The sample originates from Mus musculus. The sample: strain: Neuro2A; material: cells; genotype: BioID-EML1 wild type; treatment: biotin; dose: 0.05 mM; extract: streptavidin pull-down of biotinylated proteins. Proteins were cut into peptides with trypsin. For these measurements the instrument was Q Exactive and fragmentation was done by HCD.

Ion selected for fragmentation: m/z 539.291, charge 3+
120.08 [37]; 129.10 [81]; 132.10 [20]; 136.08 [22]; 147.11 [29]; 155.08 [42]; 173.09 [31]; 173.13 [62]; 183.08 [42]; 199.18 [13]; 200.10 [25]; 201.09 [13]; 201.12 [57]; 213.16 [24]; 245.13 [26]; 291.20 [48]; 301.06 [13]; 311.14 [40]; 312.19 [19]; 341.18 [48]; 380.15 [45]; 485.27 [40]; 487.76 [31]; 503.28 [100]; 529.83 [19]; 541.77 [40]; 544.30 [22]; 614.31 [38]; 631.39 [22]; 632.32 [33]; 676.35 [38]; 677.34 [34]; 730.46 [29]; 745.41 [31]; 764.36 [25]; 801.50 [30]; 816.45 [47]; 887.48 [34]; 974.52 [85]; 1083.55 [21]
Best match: EAQSLISAAIEP[Oxidation]DKK (likely, 70%)
Peak labels: 147.11 y1, 503.28 y4, 632.32 y5, 745.41 y6, 816.45 y7, 887.48 y8, 974.52 y9, 487.76 y9++, 544.30 y10++, 201.09 b2, 129.10 y1-H2O, 485.27 y4-H2O, 614.31 y5-H2O, 183.08 b2-H2O, 311.14 b3-H2O, 173.09 a2, 173.13 int. SL-CO, 200.10 int. AQ, 201.12 int. SL